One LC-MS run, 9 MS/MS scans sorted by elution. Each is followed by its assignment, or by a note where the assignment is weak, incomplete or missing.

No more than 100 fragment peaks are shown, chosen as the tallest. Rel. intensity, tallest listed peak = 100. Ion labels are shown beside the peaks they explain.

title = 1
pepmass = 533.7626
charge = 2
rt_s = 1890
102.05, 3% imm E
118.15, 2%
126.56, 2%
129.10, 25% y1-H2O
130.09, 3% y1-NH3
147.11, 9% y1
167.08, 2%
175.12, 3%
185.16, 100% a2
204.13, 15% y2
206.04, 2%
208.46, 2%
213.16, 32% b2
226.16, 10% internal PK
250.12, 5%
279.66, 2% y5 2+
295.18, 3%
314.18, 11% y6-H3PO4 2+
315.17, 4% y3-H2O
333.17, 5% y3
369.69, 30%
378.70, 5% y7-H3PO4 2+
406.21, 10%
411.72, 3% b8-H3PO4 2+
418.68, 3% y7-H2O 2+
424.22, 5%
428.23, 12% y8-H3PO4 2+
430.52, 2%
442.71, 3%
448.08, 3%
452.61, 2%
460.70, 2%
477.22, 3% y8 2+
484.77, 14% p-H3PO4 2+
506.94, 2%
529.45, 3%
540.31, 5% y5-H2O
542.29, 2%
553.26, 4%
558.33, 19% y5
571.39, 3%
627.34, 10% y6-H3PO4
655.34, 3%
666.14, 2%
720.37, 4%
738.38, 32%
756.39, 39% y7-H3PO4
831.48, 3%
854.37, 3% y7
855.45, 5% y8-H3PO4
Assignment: LVES[Phospho]PKEGK
Certainty: 0.99

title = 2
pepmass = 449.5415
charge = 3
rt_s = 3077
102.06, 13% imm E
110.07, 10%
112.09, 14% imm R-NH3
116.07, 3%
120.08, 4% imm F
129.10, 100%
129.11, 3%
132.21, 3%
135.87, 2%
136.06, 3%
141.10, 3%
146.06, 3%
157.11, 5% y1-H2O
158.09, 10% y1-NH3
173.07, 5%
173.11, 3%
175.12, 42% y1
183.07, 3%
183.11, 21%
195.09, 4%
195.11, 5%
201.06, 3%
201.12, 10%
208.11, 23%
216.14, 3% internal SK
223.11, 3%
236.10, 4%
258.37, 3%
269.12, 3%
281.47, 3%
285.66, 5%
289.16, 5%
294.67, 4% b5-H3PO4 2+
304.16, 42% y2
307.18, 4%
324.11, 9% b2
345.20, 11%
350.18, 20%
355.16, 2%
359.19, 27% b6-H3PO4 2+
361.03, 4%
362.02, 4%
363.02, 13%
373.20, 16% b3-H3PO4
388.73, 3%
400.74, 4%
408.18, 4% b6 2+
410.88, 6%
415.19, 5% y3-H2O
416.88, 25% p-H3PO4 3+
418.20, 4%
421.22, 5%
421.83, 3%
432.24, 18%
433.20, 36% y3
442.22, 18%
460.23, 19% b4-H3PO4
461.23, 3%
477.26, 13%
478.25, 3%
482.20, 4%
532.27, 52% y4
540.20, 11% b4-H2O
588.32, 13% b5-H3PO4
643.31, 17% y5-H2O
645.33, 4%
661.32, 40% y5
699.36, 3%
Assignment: RS[Phospho]FSKEVEER
Certainty: 0.98

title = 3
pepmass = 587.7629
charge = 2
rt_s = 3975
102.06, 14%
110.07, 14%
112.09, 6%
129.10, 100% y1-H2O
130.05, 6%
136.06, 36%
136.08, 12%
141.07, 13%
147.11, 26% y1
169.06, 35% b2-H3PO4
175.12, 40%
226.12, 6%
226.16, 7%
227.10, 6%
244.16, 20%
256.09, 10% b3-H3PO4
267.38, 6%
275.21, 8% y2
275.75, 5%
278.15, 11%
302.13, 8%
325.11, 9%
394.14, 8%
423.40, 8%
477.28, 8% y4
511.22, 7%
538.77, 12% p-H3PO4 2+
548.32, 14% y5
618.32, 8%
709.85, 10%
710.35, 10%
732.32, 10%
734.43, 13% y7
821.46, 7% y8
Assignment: [Acetyl]-S[Phospho]GSSSVAAMKK
Certainty: 0.70
Also possible: [Acetyl]-SGS[Phospho]SSVAAMKK (0.25)
Positional isomers that this scan does not fully resolve.

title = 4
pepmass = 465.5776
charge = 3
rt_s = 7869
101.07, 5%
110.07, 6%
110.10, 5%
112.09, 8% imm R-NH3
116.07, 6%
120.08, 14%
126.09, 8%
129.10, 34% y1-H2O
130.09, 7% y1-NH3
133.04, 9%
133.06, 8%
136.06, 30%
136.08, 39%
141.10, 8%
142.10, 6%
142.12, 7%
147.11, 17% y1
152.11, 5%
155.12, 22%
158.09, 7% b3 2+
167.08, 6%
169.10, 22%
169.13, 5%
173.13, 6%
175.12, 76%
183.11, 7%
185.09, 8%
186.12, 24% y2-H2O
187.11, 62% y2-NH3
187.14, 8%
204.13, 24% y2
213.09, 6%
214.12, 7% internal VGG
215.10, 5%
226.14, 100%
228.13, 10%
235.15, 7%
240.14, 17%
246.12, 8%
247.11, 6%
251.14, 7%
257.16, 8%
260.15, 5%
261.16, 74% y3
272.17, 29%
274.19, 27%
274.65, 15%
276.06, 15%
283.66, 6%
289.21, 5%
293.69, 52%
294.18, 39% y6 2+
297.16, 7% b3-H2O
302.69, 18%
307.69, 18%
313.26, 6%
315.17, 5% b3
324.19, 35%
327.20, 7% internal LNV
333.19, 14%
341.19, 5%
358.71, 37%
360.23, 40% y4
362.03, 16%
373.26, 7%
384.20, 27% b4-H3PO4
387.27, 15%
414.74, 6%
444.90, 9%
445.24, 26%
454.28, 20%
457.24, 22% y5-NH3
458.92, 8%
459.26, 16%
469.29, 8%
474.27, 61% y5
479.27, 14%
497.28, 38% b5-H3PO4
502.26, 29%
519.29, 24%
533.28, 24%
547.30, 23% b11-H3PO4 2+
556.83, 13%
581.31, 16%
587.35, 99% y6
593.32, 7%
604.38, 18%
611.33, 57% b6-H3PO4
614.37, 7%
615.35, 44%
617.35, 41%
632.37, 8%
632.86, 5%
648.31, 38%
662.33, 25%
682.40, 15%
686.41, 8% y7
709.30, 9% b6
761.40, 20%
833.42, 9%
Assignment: RASS[Phospho]LNVLNVGGK
Certainty: 0.90
Also possible: RAS[Phospho]SLNVLNVGGK (0.10)
Positional isomers that this scan does not fully resolve.

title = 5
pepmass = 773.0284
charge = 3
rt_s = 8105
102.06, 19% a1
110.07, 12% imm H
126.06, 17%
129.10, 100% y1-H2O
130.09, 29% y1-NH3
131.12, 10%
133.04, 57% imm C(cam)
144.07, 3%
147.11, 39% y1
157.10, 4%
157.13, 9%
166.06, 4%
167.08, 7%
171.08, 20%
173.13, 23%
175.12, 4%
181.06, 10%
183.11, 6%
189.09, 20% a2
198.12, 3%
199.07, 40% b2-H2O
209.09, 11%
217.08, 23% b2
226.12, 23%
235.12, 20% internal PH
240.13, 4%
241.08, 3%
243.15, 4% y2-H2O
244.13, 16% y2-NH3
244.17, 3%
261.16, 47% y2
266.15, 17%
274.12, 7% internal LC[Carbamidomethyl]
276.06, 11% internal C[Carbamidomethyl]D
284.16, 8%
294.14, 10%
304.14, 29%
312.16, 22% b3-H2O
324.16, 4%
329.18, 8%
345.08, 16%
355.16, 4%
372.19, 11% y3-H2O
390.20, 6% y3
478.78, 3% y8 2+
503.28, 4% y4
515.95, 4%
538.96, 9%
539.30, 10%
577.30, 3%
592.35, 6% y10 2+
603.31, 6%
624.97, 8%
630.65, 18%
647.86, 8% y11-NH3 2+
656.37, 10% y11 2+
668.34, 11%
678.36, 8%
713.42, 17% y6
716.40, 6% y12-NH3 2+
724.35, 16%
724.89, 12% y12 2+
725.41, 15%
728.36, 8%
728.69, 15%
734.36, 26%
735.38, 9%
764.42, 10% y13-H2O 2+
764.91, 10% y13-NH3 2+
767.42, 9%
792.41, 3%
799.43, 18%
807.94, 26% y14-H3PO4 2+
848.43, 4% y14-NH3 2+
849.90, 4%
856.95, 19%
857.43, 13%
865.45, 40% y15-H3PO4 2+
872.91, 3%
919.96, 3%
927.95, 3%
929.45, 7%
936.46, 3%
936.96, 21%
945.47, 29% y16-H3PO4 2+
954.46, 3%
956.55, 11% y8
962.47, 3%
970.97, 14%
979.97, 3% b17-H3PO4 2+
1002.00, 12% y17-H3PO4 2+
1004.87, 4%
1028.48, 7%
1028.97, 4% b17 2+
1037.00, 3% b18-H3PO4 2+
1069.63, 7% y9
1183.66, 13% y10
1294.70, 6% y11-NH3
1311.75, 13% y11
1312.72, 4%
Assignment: ESLC[Carbamidomethyl]DS[Phospho]PHQNLSRPLLENK
Certainty: 0.99

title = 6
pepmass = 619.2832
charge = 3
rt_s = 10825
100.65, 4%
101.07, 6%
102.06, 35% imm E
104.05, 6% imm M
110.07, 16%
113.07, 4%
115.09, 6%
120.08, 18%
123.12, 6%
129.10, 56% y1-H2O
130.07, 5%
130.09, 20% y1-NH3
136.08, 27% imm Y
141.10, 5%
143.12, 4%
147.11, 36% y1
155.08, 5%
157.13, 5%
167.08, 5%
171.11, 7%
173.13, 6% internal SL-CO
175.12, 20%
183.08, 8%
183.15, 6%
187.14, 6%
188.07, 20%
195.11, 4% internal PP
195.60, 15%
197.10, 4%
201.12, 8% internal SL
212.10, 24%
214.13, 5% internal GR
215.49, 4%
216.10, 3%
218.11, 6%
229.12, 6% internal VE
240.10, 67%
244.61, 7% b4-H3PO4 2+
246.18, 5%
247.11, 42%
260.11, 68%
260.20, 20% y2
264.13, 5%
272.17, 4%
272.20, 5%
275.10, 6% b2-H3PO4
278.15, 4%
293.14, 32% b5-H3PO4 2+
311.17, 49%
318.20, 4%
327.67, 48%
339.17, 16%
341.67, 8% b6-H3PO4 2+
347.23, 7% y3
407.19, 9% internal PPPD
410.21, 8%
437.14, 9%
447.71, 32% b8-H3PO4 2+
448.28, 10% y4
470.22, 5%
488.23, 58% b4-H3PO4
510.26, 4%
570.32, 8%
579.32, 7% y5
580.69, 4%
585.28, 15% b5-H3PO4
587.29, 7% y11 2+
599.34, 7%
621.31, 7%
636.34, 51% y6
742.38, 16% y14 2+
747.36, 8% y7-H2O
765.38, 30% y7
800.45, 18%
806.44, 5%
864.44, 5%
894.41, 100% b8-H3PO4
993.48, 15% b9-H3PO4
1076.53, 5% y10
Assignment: [Acetyl]-S[Phospho]YGRPPPDVEGMTSLK
Certainty: 0.99

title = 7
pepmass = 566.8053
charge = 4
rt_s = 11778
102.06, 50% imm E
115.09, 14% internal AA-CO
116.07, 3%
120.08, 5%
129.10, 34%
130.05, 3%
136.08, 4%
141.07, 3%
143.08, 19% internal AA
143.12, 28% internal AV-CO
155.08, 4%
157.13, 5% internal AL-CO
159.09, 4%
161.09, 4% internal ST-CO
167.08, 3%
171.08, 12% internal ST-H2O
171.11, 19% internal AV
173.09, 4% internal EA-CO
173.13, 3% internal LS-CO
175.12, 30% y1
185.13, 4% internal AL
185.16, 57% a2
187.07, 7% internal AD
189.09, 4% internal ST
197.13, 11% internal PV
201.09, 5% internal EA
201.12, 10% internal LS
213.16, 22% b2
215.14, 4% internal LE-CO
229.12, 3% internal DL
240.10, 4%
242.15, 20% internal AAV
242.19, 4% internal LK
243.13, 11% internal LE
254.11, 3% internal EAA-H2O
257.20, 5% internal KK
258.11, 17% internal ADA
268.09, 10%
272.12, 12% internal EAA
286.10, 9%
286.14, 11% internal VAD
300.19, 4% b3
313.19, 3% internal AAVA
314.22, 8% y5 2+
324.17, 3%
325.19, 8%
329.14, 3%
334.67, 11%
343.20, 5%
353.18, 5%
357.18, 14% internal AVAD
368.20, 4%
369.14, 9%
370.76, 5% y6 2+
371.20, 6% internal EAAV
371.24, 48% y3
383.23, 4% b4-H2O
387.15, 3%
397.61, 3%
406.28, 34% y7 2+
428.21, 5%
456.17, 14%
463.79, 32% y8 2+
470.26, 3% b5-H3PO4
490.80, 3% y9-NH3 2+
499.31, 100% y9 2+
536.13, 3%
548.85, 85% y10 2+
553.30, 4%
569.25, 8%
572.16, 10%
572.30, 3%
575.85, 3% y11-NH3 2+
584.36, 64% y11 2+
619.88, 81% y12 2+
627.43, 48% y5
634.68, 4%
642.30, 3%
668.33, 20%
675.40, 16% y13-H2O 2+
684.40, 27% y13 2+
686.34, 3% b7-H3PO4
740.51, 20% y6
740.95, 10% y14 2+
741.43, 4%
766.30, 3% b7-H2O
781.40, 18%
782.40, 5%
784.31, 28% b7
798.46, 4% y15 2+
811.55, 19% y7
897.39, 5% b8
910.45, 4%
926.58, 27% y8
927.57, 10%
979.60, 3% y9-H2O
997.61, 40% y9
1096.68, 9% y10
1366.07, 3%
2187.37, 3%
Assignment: VLSTS[Phospho]TDLEAAVADALKKPVR
Certainty: 0.55
Also possible: VLST[Phospho]STDLEAAVADALKKPVR (0.30); VLS[Phospho]TSTDLEAAVADALKKPVR (0.10)
Positional isomers that this scan does not fully resolve.

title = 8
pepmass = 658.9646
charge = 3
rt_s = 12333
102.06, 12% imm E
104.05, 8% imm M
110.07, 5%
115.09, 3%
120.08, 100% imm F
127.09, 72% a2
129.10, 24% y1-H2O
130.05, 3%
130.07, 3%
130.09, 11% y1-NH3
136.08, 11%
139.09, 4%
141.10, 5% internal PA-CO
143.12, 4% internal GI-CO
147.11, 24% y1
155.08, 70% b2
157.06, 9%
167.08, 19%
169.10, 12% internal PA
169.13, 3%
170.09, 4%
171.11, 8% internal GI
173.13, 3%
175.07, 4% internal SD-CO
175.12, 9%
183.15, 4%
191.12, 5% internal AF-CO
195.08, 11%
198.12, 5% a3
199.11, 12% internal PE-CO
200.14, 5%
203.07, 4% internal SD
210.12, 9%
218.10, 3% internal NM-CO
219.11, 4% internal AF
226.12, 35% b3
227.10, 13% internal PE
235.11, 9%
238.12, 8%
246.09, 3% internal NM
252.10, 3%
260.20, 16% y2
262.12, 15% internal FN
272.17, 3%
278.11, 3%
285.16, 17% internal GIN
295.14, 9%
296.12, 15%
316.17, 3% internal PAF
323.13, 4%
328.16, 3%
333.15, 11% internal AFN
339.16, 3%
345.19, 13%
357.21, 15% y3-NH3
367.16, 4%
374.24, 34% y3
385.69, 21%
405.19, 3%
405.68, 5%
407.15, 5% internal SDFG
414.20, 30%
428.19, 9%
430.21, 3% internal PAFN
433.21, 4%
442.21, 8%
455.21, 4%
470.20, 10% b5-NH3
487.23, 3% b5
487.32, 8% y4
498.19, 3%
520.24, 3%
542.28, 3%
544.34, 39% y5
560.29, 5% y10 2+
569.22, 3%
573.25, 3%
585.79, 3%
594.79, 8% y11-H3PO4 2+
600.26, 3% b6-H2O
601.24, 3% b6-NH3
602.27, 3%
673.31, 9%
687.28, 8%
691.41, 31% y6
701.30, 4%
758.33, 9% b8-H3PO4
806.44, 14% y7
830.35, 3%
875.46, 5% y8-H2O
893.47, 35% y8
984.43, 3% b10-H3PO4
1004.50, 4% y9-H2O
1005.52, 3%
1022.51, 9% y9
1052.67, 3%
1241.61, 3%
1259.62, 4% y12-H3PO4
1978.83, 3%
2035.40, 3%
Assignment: GPAFNMAS[Phospho]PESDFGINLK
Certainty: 0.90

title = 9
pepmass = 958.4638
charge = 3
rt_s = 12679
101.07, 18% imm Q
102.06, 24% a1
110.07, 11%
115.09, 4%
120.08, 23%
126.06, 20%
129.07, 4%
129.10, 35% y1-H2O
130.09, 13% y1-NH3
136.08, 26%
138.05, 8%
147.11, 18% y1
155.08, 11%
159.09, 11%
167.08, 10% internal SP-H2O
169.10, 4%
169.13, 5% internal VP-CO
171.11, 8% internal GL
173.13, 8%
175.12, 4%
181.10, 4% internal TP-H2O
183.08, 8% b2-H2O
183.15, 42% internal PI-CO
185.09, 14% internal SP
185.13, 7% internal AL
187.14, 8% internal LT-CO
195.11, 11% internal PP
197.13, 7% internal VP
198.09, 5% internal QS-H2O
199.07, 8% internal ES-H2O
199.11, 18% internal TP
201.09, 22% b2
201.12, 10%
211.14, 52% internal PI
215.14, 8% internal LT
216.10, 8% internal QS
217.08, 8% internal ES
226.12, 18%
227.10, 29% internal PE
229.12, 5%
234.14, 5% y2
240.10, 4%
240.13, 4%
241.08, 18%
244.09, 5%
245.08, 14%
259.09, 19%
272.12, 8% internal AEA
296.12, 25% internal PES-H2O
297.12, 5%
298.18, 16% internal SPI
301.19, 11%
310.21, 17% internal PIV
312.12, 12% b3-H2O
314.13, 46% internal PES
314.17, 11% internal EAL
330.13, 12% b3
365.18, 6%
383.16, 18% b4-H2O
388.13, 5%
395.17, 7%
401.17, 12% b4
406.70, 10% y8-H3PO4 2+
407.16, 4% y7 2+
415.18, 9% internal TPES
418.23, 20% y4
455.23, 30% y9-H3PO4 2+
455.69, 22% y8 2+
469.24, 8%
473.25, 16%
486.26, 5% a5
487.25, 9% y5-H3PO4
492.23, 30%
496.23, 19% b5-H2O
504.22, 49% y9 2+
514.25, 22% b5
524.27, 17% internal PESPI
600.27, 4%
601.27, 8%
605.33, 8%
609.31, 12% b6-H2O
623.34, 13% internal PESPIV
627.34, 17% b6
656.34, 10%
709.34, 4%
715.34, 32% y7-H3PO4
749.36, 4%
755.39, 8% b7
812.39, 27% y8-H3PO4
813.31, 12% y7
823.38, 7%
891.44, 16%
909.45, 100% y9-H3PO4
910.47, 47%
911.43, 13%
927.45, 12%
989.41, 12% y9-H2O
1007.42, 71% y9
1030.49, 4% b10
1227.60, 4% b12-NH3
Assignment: EAEALLQSMGLTPESPIVPPPMS[Phospho]PSSK
Certainty: 0.99

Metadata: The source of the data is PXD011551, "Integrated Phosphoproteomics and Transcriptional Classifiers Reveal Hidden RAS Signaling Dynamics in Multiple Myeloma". Sample: Homo sapiens. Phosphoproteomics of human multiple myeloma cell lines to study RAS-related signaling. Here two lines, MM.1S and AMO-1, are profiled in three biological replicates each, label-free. Conditions of this sample: health: multiple myeloma; strain: AMO-1; extract: phosphopeptide enrichment (Fe3+-IMAC). Enzymatic digestion was performed using trypsin. Setup: Q Exactive Plus, HCD.